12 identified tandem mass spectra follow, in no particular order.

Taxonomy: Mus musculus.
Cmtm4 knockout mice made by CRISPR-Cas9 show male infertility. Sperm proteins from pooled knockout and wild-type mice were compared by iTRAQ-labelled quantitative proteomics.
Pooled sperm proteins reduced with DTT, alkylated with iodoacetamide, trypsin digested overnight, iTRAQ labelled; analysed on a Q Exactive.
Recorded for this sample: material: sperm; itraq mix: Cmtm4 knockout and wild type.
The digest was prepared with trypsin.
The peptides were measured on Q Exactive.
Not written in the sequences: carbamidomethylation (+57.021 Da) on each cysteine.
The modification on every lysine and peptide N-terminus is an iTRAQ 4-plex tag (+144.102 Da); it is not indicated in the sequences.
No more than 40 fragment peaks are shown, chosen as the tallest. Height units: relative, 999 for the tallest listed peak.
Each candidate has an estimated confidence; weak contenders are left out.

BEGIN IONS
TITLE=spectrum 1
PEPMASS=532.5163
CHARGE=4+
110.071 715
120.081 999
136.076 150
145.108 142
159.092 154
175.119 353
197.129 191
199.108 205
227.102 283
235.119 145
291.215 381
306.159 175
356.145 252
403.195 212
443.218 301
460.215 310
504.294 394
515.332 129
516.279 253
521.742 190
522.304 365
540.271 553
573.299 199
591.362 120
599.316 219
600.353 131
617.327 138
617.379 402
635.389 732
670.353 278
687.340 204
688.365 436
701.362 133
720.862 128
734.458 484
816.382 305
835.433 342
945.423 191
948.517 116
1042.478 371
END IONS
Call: EELTAFLHPEEFPHMR, probability 0.99
PTMs: only the fixed ones
Theoretical neutral mass: 2126.0377 Da
Matched intensity: 64%
Bonds covered: 14 of 15
Precursor neutral mass: 2126.036 Da
Fragment annotation:
mz,ion
110.071,imm. H
120.081,imm. F
145.108,tag ion
175.119,y1
199.108,int PE-CO
227.102,int PE
235.119,int HP
306.159,y2
356.145,int PEE
403.195,b2
443.218,y3
516.279,b3
521.742,y8^2
540.271,y4
599.316,b4-H2O
617.327,b4
670.353,b5-H2O
687.340,y5
688.365,b5
720.862,b11^2
816.382,y6
835.433,b6
945.423,y7
948.517,b7
1042.478,y8

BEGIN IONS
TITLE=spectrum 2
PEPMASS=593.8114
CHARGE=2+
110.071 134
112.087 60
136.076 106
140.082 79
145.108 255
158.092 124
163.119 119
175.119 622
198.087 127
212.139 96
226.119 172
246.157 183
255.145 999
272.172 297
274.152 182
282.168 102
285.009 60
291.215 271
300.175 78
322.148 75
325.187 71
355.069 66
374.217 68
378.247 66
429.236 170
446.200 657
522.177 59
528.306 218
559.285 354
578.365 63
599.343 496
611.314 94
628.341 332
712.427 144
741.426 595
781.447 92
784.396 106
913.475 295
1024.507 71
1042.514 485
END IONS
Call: EGDLPQVER, probability 0.99
PTMs: only the fixed ones
Theoretical neutral mass: 1185.6112 Da
Matched intensity: 47%
Bonds covered: 5 of 8
Precursor neutral mass: 1185.608 Da
Fragment annotation:
mz,ion
112.087,imm. R-NH3
145.108,tag ion
158.092,y1-NH3
175.119,y1
226.119,int PQ
246.157,a1
274.152,b1
325.187,int PQV
446.200,b3
559.285,b4
611.314,y5-NH3
628.341,y5
741.426,y6
784.396,b6
913.475,y8

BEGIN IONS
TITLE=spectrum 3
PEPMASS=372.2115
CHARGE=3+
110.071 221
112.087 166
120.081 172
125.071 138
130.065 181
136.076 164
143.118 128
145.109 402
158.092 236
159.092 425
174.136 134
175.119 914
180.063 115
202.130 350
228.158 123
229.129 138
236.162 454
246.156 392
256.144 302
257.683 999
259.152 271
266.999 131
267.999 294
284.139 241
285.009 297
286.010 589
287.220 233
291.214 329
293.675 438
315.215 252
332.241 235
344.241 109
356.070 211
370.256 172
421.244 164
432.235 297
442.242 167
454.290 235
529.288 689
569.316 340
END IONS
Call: GLRDPWAR, probability 0.99
PTMs: only the fixed ones
Theoretical neutral mass: 1113.6165 Da
Matched intensity: 56%
Bonds covered: 7 of 7
Precursor neutral mass: 1113.613 Da
Fragment annotation:
mz,ion
112.087,imm. R-NH3
145.109,tag ion
158.092,y1-NH3
159.092,imm. W
174.136,a1
175.119,y1
202.130,b1
229.129,y2-NH3
236.162,b3^2
246.156,y2
256.144,int PW-CO
284.139,int PW
287.220,a2
293.675,b4^2
315.215,b2
432.235,y3
454.290,b3-NH3
529.288,y4
569.316,b4-NH3

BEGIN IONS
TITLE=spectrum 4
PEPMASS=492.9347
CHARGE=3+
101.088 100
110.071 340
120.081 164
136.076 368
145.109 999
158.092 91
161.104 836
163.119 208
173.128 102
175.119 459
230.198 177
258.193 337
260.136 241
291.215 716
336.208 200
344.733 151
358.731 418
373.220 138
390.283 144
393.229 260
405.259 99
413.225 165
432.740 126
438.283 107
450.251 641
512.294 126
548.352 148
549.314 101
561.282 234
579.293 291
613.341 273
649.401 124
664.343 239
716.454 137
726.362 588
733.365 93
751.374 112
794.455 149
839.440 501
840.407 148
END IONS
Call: LYQDSITVHTR, probability 0.99
PTMs: only the fixed ones
Theoretical neutral mass: 1475.7854 Da
Matched intensity: 36%
Bonds covered: 8 of 10
Precursor neutral mass: 1475.782 Da
Fragment annotation:
mz,ion
110.071,imm. H
136.076,imm. Y
145.109,tag ion
158.092,y1-NH3
175.119,y1
230.198,a1
258.193,b1
413.225,y3
512.294,y4
549.314,b3
613.341,y5
664.343,b4
733.365,b5-H2O
751.374,b5

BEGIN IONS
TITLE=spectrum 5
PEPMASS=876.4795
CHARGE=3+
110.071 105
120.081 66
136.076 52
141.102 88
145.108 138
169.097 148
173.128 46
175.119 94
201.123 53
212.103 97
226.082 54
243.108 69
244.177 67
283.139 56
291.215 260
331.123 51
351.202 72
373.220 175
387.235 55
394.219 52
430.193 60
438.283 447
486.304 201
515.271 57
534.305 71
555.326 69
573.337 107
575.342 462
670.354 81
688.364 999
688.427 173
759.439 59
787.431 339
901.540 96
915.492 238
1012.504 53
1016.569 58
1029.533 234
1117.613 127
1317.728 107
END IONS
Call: VELSDVQNPAISITDNVLHFK, probability 0.99
PTMs: only the fixed ones
Theoretical neutral mass: 2626.4210 Da
Matched intensity: 91%
Bonds covered: 16 of 20
Precursor neutral mass: 2626.417 Da
Fragment annotation:
mz,ion
110.071,imm. H
120.081,imm. F
141.102,int PA-CO
145.108,tag ion
169.097,int PA
173.128,int LS-CO
201.123,int LS
212.103,int NP
243.108,int QN
244.177,b1
283.139,int NPA
291.215,y1
331.123,int TDN
373.220,b2
430.193,int SDVQ
438.283,y2
486.304,b3
555.326,b4-H2O
573.337,b4
575.342,y3
670.354,b5-H2O
688.364,b5
688.427,y4
759.439,a6
787.431,b6
901.540,y6
915.492,b7
1012.504,b8-NH3
1016.569,y7
1029.533,b8
1117.613,y8
1317.728,y10

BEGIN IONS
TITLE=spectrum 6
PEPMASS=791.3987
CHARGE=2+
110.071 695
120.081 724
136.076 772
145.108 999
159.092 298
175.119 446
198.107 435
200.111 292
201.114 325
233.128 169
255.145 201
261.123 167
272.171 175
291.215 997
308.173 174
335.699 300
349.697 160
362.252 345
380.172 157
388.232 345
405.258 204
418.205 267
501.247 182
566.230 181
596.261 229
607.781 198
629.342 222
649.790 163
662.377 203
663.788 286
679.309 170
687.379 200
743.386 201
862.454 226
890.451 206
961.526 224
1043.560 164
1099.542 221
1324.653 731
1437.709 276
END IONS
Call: YACGLWGLSPASR, probability 0.90
PTMs: only the fixed ones
Theoretical neutral mass: 1580.7891 Da
Matched intensity: 25%
Bonds covered: 5 of 12
Precursor neutral mass: 1580.783 Da
Fragment annotation:
mz,ion
136.076,imm. Y
145.108,tag ion
159.092,imm. W
175.119,y1
308.173,b1
596.261,b4
687.379,y7
1043.560,y10

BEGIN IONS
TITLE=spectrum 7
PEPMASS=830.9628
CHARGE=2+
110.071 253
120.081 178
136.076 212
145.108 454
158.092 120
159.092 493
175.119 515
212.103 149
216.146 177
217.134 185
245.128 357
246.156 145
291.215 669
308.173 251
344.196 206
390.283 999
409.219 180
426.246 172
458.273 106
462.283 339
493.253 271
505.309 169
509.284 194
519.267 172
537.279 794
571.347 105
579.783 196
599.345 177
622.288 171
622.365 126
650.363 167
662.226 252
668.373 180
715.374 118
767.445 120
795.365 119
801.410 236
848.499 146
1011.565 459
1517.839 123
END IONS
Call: YTQIPFVYDVK, probability 0.99
PTMs: only the fixed ones
Theoretical neutral mass: 1659.9116 Da
Matched intensity: 60%
Bonds covered: 9 of 10
Precursor neutral mass: 1659.911 Da
Fragment annotation:
mz,ion
120.081,imm. F
136.076,imm. Y
145.108,tag ion
217.134,int PF-CO
245.128,int PF
291.215,y1
308.173,b1
344.196,int PFV
390.283,y2
409.219,b2
505.309,y3
509.284,a3
519.267,b3-H2O
537.279,b3
622.288,int PFVYD
622.365,a4
650.363,b4
668.373,y4
767.445,y5
1011.565,y7

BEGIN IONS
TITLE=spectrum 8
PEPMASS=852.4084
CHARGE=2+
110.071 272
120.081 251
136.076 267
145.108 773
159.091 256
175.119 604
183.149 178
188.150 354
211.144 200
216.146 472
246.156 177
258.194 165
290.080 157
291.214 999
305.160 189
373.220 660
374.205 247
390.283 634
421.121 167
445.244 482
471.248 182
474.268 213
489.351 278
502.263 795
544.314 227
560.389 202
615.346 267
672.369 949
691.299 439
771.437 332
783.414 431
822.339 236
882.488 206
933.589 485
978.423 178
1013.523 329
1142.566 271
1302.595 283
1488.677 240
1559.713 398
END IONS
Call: AWCEMVGIQYFR, probability 0.99
PTMs: only the fixed ones
Theoretical neutral mass: 1702.8082 Da
Matched intensity: 41%
Bonds covered: 8 of 11
Precursor neutral mass: 1702.802 Da
Fragment annotation:
mz,ion
120.081,imm. F
136.076,imm. Y
145.108,tag ion
159.091,imm. W
175.119,y1
188.150,a1
216.146,b1
305.160,y2-NH3
421.121,int CEM
691.299,b4
783.414,y6
822.339,b5
882.488,y7
978.423,b7
1013.523,y8
1142.566,y9
1302.595,y10
1488.677,y11

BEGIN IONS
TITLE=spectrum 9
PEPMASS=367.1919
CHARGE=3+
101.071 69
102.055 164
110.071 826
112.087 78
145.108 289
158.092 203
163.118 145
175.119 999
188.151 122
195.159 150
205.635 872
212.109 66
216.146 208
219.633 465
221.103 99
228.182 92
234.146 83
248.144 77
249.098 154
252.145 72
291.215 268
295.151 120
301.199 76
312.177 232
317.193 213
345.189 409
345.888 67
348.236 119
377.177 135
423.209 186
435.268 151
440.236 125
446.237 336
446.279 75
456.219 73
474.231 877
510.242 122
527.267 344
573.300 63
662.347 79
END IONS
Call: AEEVSQHR, probability 0.99
PTMs: only the fixed ones
Theoretical neutral mass: 1098.5540 Da
Matched intensity: 66%
Bonds covered: 7 of 7
Precursor neutral mass: 1098.554 Da
Fragment annotation:
mz,ion
101.071,imm. Q
102.055,imm. E
110.071,imm. H
112.087,imm. R-NH3
145.108,tag ion
158.092,y1-NH3
175.119,y1
188.151,a1
212.109,y3-NH3^2
216.146,b1
295.151,y2-NH3
312.177,y2
317.193,a2
345.189,b2
423.209,y3-NH3
440.236,y3
446.237,a3
456.219,b3-H2O
474.231,b3
510.242,y4-NH3
527.267,y4
573.300,b4

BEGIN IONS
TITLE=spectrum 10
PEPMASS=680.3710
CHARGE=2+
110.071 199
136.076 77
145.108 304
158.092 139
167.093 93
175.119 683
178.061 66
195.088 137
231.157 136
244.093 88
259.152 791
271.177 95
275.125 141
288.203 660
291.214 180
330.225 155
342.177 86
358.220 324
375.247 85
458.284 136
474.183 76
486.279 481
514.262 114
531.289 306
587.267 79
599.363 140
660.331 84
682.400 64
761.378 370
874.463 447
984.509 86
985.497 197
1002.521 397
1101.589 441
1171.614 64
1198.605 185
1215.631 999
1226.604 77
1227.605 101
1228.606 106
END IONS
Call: NVQLTENEIR, probability 0.99
PTMs: only the fixed ones
Theoretical neutral mass: 1358.7276 Da
Matched intensity: 71%
Bonds covered: 8 of 9
Precursor neutral mass: 1358.727 Da
Fragment annotation:
mz,ion
145.108,tag ion
158.092,y1-NH3
175.119,y1
231.157,a1
244.093,int EN
259.152,b1
271.177,y2-NH3
288.203,y2
330.225,a2
358.220,b2
458.284,a3
474.183,int TENE
486.279,b3
514.262,y4-NH3
531.289,y4
599.363,b4
660.331,y5
682.400,b5-H2O
761.378,y6
874.463,y7
984.509,y8-H2O
985.497,y8-NH3
1002.521,y8
1101.589,y9

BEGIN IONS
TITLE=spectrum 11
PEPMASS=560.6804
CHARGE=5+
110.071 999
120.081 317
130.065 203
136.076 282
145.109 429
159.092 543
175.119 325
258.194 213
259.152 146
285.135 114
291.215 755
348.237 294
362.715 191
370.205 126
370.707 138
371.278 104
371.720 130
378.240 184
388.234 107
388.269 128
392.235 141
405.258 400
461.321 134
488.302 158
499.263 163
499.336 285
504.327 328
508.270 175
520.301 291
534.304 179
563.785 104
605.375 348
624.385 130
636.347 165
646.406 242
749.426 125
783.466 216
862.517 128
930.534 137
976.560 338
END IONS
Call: LIQFHFHWGSSDGQGSEHTVNK, probability 0.99
PTMs: only the fixed ones
Theoretical neutral mass: 2798.3768 Da
Matched intensity: 67%
Bonds covered: 13 of 21
Precursor neutral mass: 2798.366 Da
Fragment annotation:
mz,ion
110.071,imm. H
120.081,imm. F
145.109,tag ion
159.092,imm. W
258.194,b1
285.135,int FH
291.215,y1
362.715,y5-H2O^2
371.278,b2
371.720,y5^2
388.234,y2-NH3
392.235,b5^2
405.258,y2
499.263,y8-H2O^2
499.336,b3
504.327,y3
508.270,y8^2
534.304,b7^2
563.785,y9-NH3^2
605.375,y4
646.406,b4
783.466,b5
930.534,b6

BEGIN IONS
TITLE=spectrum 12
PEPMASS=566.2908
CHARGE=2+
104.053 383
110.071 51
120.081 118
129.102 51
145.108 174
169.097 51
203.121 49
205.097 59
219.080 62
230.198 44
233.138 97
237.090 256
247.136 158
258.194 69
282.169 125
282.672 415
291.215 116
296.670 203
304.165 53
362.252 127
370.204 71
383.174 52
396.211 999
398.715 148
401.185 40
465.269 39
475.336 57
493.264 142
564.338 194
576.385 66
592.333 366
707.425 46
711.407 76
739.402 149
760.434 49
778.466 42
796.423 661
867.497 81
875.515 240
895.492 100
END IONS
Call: HNPVFGVMS, probability 0.99
PTMs: only the fixed ones
Theoretical neutral mass: 1130.5664 Da
Matched intensity: 72%
Bonds covered: 7 of 8
Precursor neutral mass: 1130.567 Da
Fragment annotation:
mz,ion
104.053,imm. M
110.071,imm. H
120.081,imm. F
145.108,tag ion
205.097,int FG
219.080,y2-H2O
237.090,y2
282.169,b1
296.670,b4^2
304.165,int VFG
370.204,b5^2
396.211,b2
398.715,b6^2
465.269,a3
493.264,b3
564.338,a4
592.333,b4
711.407,a5
739.402,b5
796.423,b6
867.497,a7
895.492,b7